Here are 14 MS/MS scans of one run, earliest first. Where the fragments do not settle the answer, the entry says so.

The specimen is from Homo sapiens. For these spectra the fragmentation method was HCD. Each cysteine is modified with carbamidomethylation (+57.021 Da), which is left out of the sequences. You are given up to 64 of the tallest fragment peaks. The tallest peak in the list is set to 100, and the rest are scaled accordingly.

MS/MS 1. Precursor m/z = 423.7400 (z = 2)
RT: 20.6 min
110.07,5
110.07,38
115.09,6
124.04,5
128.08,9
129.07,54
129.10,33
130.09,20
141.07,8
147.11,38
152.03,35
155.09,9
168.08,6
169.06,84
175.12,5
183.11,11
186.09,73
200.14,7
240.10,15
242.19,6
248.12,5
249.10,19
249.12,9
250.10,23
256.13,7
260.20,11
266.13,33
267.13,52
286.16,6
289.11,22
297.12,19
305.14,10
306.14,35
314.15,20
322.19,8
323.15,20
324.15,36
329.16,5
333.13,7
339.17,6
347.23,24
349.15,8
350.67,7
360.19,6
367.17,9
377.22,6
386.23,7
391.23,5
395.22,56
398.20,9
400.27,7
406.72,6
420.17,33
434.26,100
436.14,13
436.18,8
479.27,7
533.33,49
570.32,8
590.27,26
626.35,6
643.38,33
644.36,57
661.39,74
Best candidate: GQQVSSLK, 0.99
PTMs: none
Precursor error: +5.6 ppm
Order not fixed by the main ion series: G1-Q2
Matched peaks: 434.26 y4, 169.06 b2-NH3, 661.39 y6, 186.09 b2, 644.36 y6-NH3, 533.33 y5, 147.11 y1, 129.10 y1-H2O, 643.38 y6-H2O, 347.23 y3, 130.09 y1-NH3, 314.15 b3, 297.12 b3-NH3, 260.20 y2, 322.19 y6-H2O++, 386.23 y7-H2O++, 168.08 b2-H2O, 242.19 y2-H2O

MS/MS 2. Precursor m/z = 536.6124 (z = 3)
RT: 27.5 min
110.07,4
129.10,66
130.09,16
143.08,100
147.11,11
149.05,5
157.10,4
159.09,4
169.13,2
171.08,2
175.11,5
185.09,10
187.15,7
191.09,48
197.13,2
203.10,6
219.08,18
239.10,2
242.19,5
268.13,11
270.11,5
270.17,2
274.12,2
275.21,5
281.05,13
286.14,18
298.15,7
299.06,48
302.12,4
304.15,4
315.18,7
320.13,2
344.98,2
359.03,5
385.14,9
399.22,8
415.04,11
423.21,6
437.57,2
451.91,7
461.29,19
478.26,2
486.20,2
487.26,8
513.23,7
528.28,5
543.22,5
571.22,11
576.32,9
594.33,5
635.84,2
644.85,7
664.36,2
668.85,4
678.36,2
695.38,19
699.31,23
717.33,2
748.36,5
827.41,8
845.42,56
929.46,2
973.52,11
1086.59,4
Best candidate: SMTTTIKPGDDWKK, 0.99
PTMs: none
Precursor error: +8.0 ppm
Order not fixed by the main ion series: S1-M2, T5-I6, G9-D10
Matched peaks: 129.10 y1-H2O, 845.42 y7, 191.09 a2, 699.31 int. PGDDWK, 461.29 y3, 695.38 y12++, 286.14 int. TTT-H2O, 219.08 b2, 130.09 y1-NH3, 147.11 y1, 973.52 y8, 571.22 int. PGDDW, 576.32 y4, 385.14 int. PGDD, 827.41 y7-H2O, 487.26 y8++, 644.85 y11++, 423.21 y7++, 594.33 y10++, 748.36 y6, 275.21 y2, 270.11 int. PGD, 159.09 imm. W, 302.12 b3-H2O, 304.15 int. TTT, 320.13 b3, 478.26 y8-H2O++, 635.84 y11-H2O++

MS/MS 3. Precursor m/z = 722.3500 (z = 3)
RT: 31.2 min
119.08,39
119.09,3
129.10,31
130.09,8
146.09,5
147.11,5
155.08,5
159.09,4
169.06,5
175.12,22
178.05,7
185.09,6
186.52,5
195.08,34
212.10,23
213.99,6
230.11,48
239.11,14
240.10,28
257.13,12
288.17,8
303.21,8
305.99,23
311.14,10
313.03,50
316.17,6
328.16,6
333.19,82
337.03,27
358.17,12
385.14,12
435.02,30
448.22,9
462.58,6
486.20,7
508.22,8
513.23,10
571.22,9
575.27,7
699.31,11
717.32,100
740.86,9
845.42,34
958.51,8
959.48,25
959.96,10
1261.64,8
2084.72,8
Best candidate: TQQQAQ(deam)SMTTTIKPGDDWK, 0.55 or TQQQ(deam)AQSMTTTIKPGDDWK, 0.35 or TQQQAQSMTTTIKPGDDWK picked at isotope +1, 0.05
Matched peaks, taking the likeliest candidate: 717.32 y6, 333.19 y2, 230.11 b2, 845.42 y7, 129.10 y1-H2O, 212.10 b2-H2O, 358.17 b3, 385.14 int. PGDD, 257.13 int. QQ, 699.31 y6-H2O, 959.96 y17-NH3++, 571.22 int. PGDDW, 448.22 y3, 1261.64 y11, 958.51 y8, 130.09 y1-NH3, 328.16 int. QQA, 316.17 y2-NH3, 147.11 y1, 155.08 int. PG, 159.09 imm. W

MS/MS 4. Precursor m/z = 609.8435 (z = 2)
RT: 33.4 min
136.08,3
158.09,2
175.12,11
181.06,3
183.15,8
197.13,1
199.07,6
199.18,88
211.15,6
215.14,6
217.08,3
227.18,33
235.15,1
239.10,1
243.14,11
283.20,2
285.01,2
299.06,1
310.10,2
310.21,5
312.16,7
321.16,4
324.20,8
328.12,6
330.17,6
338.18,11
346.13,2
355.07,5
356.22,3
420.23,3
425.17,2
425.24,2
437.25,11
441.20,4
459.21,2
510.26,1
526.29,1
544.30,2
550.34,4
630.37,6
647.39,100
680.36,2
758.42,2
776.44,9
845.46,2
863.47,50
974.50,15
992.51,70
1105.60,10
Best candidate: ILESEPIVYR, 0.99
PTMs: none
Precursor error: +5.6 ppm
Order not fixed by the main ion series: none
Matched peaks: 647.39 y5, 199.18 a2, 992.51 y8, 863.47 y7, 227.18 b2, 974.50 y8-H2O, 243.14 int. LE, 338.18 y2, 437.25 y3, 175.12 y1, 1105.60 y9, 776.44 y6, 324.20 y5++, 183.15 int. PI-CO, 312.16 int. LES-H2O, 215.14 int. LE-CO, 211.15 int. PI, 199.07 int. ES-H2O, 328.12 int. ESE-H2O, 630.37 y5-NH3, 330.17 int. LES, 310.21 int. PIV, 550.34 y4, 321.16 y2-NH3, 356.22 b3, 217.08 int. ES, 136.08 imm. Y, 420.23 y3-NH3, 459.21 int. LESE, 346.13 int. ESE, 425.24 b4-H2O, 758.42 y6-H2O, 845.46 y7-H2O, 158.09 y1-NH3, 544.30 y9-H2O++

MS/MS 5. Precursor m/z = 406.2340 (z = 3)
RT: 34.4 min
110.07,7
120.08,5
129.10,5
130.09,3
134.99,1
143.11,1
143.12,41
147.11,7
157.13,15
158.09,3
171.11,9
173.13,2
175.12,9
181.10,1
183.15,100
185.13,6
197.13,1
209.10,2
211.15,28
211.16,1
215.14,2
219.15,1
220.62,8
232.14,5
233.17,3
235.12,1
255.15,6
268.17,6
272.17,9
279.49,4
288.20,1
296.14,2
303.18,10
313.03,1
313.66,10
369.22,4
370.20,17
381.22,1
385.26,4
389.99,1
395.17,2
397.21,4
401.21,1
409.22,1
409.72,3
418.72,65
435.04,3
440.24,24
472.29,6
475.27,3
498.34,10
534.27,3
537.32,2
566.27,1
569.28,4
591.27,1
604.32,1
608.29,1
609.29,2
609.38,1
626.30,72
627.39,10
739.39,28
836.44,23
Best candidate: GLPLPLGEHAGR, 0.99
PTMs: none
Precursor error: +6.4 ppm
Order not fixed by the main ion series: G1-L2
Matched peaks: 183.15 int. LP-CO, 626.30 y6, 418.72 y8++, 143.12 a2, 211.15 int. LP, 739.39 y7, 440.24 y4, 836.44 y8, 370.20 y7++, 303.18 y3, 313.66 y6++, 175.12 y1, 171.11 b2, 220.62 y4++, 110.07 imm. H, 268.17 b3, 232.14 y2, 569.28 y5, 397.21 int. PLGE, 409.72 y8-H2O++, 158.09 y1-NH3, 534.27 int. PLGEH, 475.27 y9++, 209.10 int. HA, 395.17 int. GEHA, 608.29 y6-H2O

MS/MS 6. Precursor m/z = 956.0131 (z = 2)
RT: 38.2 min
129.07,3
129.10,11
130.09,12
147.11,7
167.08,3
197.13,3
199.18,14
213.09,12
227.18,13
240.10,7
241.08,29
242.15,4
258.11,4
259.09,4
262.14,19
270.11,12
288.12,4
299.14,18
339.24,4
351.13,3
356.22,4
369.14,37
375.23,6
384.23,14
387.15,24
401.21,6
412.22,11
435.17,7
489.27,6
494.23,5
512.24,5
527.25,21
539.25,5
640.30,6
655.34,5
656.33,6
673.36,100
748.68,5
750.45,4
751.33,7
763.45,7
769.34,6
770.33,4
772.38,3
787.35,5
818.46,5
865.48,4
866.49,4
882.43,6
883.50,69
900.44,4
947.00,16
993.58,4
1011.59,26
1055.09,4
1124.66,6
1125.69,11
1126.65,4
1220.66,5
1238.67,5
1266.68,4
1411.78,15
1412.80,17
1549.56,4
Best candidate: EEQLGTEIKPIPSNIDK, 0.99
PTMs: none
Precursor error: +6.3 ppm
Order not fixed by the main ion series: G5-E7, P10-I11, P12-S13
Matched peaks: 673.36 y6, 883.50 y8, 369.14 b3-H2O, 241.08 b2-H2O, 1011.59 y9, 387.15 b3, 527.25 int. PSNID, 262.14 y2, 299.14 int. PSN, 947.00 parent-H2O++, 1411.78 y13, 270.11 int. GTE-H2O, 130.09 y1-NH3, 129.10 y1-H2O, 412.22 int. IPSN, 147.11 y1, 240.10 int. EQ-H2O, 656.33 y6-NH3, 769.34 b7-H2O, 640.30 b6-H2O, 375.23 y3, 489.27 y4, 401.21 int. LGTE, 882.43 b8-H2O, 818.46 y15-NH3++, 655.34 y6-H2O, 1220.66 b11-H2O, 539.25 b5-H2O, 1238.67 b11, 787.35 b7, 258.11 int. EQ, 259.09 b2, 242.15 int. QL, 900.44 b8, 993.58 y9-H2O, 866.49 y8-H2O isotope, 865.48 y8-H2O, 339.24 int. IKP, 770.33 b7-NH3, 288.12 int. GTE

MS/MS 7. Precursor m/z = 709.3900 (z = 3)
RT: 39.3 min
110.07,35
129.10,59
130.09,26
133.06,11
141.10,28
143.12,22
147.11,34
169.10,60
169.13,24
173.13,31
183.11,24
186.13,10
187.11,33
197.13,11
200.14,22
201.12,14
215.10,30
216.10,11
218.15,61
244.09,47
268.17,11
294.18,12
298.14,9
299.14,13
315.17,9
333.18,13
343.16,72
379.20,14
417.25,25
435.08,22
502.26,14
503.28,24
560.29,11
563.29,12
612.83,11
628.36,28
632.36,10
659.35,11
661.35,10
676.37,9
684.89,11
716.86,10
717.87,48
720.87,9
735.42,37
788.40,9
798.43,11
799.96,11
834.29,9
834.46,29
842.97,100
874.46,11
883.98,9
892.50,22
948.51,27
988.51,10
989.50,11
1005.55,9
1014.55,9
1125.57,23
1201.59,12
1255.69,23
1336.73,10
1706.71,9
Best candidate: VDQVSQTISLTRPFHNGVK, 0.99
PTMs: none
Precursor error: +9.5 ppm
Order not fixed by the main ion series: V1-D2, S5-Q6, S9-R12, P13-H15, N16-V18
Matched peaks: 842.97 y15++, 343.16 b3, 129.10 y1-H2O, 735.42 y13++, 110.07 imm. H, 147.11 y1, 187.11 a2, 215.10 b2, 834.46 y15-NH3++, 628.36 y11++, 130.09 y1-NH3, 417.25 y4, 1255.69 y11, 892.50 y16++, 798.43 y7, 684.89 y12++, 315.17 a3, 676.37 y12-NH3++, 883.98 y16-NH3++
Likely also present: PPVHEVEQGIDAK (2+, m/z 709.87): 218.15 y2, 294.18 b3, 333.18 y3, 503.28 y5, 560.29 b5, 659.35 b6, 788.40 b7, 1125.57 y10, 1201.59 b11

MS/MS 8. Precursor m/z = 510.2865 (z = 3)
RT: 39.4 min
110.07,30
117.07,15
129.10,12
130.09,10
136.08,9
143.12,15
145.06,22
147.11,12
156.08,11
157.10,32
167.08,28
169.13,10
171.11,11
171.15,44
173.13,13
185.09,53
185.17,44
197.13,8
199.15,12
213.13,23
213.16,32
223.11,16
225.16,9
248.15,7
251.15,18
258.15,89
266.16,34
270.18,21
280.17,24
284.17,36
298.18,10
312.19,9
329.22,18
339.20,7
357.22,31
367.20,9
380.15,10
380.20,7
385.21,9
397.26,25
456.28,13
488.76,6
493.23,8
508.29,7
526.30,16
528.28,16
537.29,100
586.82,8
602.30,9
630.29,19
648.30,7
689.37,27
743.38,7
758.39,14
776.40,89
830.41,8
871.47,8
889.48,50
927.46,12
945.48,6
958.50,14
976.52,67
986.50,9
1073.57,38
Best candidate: SGLVVPSISYELHK, 0.99
PTMs: none
Precursor error: +5.2 ppm
Order not fixed by the main ion series: S1-G2
Matched peaks: 537.29 y9++, 258.15 b3, 776.40 y6, 976.52 y8, 185.09 int. PS, 889.48 y7, 185.17 int. LV-CO, 171.15 int. VV-CO, 1073.57 y9, 284.17 y2, 266.16 y2-H2O, 213.16 int. LV, 157.10 int. PS-CO, 357.22 b4, 110.07 imm. H, 167.08 int. PS-H2O, 689.37 y5, 397.26 y3, 280.17 int. PSI-H2O, 145.06 b2, 270.18 int. GLV, 251.15 int. LH, 329.22 a4, 528.28 y9-H2O++, 526.30 y4, 117.07 a2, 143.12 int. GL-CO, 758.39 y6-H2O, 958.50 y8-H2O, 456.28 b5, 147.11 y1, 129.10 y1-H2O, 199.15 int. VV, 171.11 int. GL, 169.13 int. VP-CO, 298.18 int. PSI, 380.15 int. SYE, 130.09 y1-NH3, 136.08 imm. Y, 385.21 int. PSIS, 197.13 int. VP, 871.47 y7-H2O, 493.23 int. ISYE, 586.82 y10++, 380.20 int. ELH, 508.29 y4-H2O, 339.20 b4-H2O, 488.76 y8++

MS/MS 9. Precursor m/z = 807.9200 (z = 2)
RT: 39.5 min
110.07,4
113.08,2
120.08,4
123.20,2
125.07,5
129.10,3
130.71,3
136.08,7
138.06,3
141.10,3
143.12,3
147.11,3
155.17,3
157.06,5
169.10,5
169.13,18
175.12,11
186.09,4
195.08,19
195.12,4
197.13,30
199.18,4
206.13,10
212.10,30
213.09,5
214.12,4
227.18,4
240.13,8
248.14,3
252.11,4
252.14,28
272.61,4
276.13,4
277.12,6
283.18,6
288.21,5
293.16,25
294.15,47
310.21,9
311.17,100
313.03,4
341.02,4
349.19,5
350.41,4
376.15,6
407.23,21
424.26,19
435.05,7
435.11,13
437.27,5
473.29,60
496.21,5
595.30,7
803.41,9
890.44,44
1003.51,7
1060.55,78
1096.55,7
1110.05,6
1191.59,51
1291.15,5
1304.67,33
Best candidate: NPVIMGLSSQN(deam)GQLR, 0.95
PTMs: deamidation on N11
Precursor error: +3.7 ppm
Order not fixed by the main ion series: N1-P2, S9-N11, G12-Q13
Matched peaks: 311.17 b3, 1060.55 y10, 473.29 y4, 1191.59 y11, 294.15 b3-NH3, 890.44 y8, 1304.67 y12, 212.10 b2, 197.13 int. PV, 293.16 b3-H2O, 407.23 b4-NH3, 424.26 b4, 195.08 b2-NH3, 169.13 int. PV-CO, 175.12 y1, 803.41 y7, 310.21 int. PVI, 595.30 b6-NH3, 1003.51 y9, 283.18 a3, 288.21 y2, 186.09 int. GQ

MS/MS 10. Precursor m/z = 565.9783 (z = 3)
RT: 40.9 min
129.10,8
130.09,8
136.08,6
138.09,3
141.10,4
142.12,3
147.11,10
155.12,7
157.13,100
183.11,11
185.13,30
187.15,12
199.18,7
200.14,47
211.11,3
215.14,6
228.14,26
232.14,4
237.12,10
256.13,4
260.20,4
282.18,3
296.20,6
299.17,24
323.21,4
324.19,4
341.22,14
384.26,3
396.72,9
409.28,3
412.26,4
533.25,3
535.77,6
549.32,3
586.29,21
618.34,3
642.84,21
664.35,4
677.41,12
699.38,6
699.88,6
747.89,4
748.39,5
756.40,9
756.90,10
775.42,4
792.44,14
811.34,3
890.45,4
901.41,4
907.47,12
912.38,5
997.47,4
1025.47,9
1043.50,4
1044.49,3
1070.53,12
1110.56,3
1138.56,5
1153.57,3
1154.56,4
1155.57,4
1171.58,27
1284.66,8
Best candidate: AINLITYDDRFNLK, 0.99
PTMs: none
Precursor error: +8.2 ppm
Order not fixed by the main ion series: A1-I2, R10-N12
Matched peaks: 157.13 a2, 200.14 int. IN-CO, 185.13 b2, 1171.58 y9, 228.14 int. IN, 299.17 b3, 586.29 y9++, 642.84 y10++, 792.44 y6, 341.22 int. INL, 907.47 y7, 187.15 int. IT-CO, 1070.53 y8, 677.41 y5, 147.11 y1, 756.90 y12++ isotope, 756.40 y12++, 396.72 y6++, 130.09 y1-NH3, 129.10 y1-H2O, 1284.66 y10, 699.88 y11++ isotope, 215.14 int. IT, 535.77 y8++, 136.08 imm. Y, 699.38 y11++, 748.39 y12-NH3++ isotope, 1155.57 y9-NH3 isotope, 1154.56 y9-NH3, 260.20 y2, 412.26 b4, 747.89 y12-NH3++, 890.45 y7-NH3, 384.26 a4, 1153.57 y9-H2O, 533.25 int. DRFN

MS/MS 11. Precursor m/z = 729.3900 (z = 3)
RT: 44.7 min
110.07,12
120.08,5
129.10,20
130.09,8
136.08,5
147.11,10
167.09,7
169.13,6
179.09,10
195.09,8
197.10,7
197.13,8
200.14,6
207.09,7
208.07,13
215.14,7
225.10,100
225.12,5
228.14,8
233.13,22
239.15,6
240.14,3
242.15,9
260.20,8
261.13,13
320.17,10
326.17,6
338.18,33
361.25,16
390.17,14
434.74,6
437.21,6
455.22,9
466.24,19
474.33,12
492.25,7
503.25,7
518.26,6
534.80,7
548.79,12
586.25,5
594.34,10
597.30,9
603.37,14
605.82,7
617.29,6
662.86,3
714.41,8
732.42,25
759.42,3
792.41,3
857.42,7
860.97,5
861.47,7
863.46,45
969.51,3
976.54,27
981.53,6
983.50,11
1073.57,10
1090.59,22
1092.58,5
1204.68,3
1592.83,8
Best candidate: SHLQKPYEINLMEELTLK, 0.99
PTMs: none
Precursor error: +1.3 ppm
Order not fixed by the main ion series: S1-H2, P6-E8
Matched peaks: 225.10 b2, 863.46 y7, 338.18 b3, 976.54 y8, 732.42 y6, 1090.59 y9, 233.13 int. PY-CO, 129.10 y1-H2O, 466.24 b4, 361.25 y3, 603.37 y5, 261.13 int. PY, 548.79 b9++, 474.33 y4, 110.07 imm. H, 983.50 b8, 147.11 y1, 1073.57 y9-NH3, 594.34 b5, 320.17 b3-H2O, 242.15 int. LQ, 597.30 b10-NH3++, 260.20 y2, 130.09 y1-NH3, 1592.83 y13, 228.14 int. IN, 197.13 int. LT-H2O, 714.41 y6-H2O, 207.09 b2-H2O, 492.25 b8++, 861.47 y14++ isotope, 215.14 int. LT, 197.10 a2, 503.25 int. PYEI, 605.82 b10++, 617.29 int. PYEIN, 200.14 int. IN-CO, 981.53 y16++, 518.26 int. KPYE, 860.97 y14++, 136.08 imm. Y, 792.41 b13++

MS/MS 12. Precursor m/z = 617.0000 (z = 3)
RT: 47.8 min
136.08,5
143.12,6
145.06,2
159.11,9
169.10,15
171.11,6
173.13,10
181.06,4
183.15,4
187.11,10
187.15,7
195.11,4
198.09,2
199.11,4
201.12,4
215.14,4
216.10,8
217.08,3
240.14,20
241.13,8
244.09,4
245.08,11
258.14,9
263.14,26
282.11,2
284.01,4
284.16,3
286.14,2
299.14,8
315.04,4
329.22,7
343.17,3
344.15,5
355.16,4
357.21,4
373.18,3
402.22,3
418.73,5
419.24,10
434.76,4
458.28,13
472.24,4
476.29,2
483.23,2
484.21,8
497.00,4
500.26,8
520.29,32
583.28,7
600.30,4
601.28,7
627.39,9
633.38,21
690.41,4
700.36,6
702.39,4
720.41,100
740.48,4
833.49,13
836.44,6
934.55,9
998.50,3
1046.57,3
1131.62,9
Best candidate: VSAVDQ(deam)VSQTISLTRPF, 0.95
PTMs: deamidation on Q6
Precursor error: +8.3 ppm
Order not fixed by the main ion series: V1-S2, S8-Q9, P16-F17
Matched peaks: 720.41 y6, 520.29 y4, 263.14 y2, 633.38 y5, 240.14 b3-H2O, 169.10 b2-H2O, 458.28 int. SLTR, 833.49 y7, 245.08 int. DQ(deam), 187.11 b2, 419.24 y3, 173.13 int. IS-CO, 934.55 y8, 1131.62 y10-H2O, 258.14 b3, 159.11 a2, 216.10 int. SQ, 329.22 a4, 187.15 int. TI-CO, 583.28 b6-H2O, 601.28 b6, 700.36 b7, 171.11 int. AV, 143.12 int. AV-CO, 344.15 int. VDQ(deam), 702.39 y6-H2O, 472.24 b5, 201.12 int. IS, 215.14 int. TI, 357.21 b4, 402.22 y3-NH3, 217.08 int. DQ(deam)-CO, 373.18 int. SAVD, 286.14 int. AVD, 198.09 int. SQ-H2O

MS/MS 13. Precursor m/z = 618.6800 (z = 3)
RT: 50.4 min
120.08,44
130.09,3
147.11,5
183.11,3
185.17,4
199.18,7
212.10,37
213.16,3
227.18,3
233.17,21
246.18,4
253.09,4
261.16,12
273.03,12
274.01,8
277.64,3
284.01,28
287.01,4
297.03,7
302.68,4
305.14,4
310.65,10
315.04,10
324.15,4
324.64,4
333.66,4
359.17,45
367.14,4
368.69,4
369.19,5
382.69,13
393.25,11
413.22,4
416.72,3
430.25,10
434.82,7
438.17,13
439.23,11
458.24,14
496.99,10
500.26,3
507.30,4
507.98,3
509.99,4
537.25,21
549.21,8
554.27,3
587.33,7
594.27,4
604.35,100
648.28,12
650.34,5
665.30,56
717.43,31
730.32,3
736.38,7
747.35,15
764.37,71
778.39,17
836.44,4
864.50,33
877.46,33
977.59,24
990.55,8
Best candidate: ANHDVQVILFLPNFVK, 0.90
PTMs: none
Precursor error: -1.0 ppm
Order not fixed by the main ion series: A1-D4
Matched peaks: 604.35 y5, 764.37 b7, 665.30 b6, 359.17 int. PNF, 120.08 imm. F, 212.10 int. PN, 864.50 y7, 877.46 b8, 717.43 y6, 977.59 y8, 233.17 int. LF-CO, 537.25 b5, 747.35 b7-NH3, 458.24 int. PNFV, 382.69 b7++, 438.17 b4, 261.16 int. LF, 648.28 b6-NH3, 393.25 y3, 439.23 b8++, 990.55 b9, 199.18 int. IL-CO, 736.38 a7, 147.11 y1, 253.09 int. HD, 324.15 b6-H2O++, 507.30 y4, 302.68 y5++, 185.17 int. VI-CO, 324.64 b6-NH3++, 305.14 b3-H2O, 246.18 y2, 227.18 int. IL, 130.09 y1-NH3, 213.16 int. VI

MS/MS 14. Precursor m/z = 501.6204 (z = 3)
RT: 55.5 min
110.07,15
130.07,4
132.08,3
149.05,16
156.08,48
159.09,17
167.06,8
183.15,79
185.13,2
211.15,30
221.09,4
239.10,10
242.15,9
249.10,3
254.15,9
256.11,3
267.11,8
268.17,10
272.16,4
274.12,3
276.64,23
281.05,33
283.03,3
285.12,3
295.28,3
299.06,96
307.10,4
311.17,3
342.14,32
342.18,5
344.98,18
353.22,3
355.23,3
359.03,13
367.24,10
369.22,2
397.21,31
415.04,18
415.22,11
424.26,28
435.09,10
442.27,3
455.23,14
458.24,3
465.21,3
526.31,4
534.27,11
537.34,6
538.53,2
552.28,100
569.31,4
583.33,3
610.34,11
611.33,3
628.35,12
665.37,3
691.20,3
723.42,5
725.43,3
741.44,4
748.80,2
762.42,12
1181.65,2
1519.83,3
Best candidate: WSLALGLPLPLGEH, 0.99
PTMs: none
Precursor error: +6.7 ppm
Order not fixed by the main ion series: W1-S2, L3-A4, L5-G6
Matched peaks: 552.28 y5, 156.08 y1, 342.14 y3, 397.21 int. PLGE, 276.64 y5++, 159.09 imm. W, 110.07 imm. H, 455.23 y4, 762.42 y7, 628.35 b6, 610.34 b6-H2O, 534.27 y5-H2O, 268.17 int. GLP, 254.15 int. SLA-H2O, 242.15 int. ALG, 267.11 y2-H2O, 723.42 b7-H2O, 272.16 int. SLA, 741.44 b7, 274.12 b2, 665.37 y6, 355.23 int. LALG, 458.24 b4, 285.12 y2, 256.11 b2-H2O